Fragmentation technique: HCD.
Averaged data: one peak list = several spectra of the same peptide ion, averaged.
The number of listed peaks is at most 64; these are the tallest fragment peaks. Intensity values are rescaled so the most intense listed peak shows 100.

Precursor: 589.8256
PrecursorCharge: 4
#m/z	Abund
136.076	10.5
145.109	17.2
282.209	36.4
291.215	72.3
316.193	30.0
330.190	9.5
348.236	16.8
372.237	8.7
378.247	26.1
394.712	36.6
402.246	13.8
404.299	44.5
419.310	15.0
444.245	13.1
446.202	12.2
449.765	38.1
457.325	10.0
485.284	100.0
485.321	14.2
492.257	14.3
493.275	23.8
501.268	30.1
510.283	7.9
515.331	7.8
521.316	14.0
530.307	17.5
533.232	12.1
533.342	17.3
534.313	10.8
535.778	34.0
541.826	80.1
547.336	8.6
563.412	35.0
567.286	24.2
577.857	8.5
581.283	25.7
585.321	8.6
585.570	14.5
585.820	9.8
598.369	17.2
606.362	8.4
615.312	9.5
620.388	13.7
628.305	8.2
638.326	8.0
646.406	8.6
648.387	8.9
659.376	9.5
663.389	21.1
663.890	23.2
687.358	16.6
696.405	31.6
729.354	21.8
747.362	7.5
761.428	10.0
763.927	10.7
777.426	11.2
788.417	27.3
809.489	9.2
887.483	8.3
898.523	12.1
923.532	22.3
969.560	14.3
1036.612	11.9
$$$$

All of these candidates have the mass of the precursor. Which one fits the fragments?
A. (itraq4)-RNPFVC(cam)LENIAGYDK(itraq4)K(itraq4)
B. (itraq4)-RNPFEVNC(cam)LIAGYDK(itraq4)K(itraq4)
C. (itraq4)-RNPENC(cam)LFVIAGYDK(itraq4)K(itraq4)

Option: B; peptide: (itraq4)-RNPFEVNC(cam)LIAGYDK(itraq4)K(itraq4). Ion types: b and y; matched: 11 for A, 17 for B and 8 for C.

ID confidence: confident, 99%
Fragment matches: 136.076 imm(Y), 145.109 intact tag, 282.209 y2++, 291.215 y1, 330.190 b4++, 394.712 b5++, 444.245 b6++, 449.765 y5++, 485.284 y6++, 492.257 b7-H2O++, 501.268 b7++, 541.826 y7++, 563.412 y2, 581.283 b8++, 585.321 parent-H2O++++, 585.570 parent-NH3++++, 585.820 parent-NH3++++ 13C, 598.369 y8++, 659.376 b4, 788.417 b5, 887.483 b6, 898.523 y5, 969.560 y6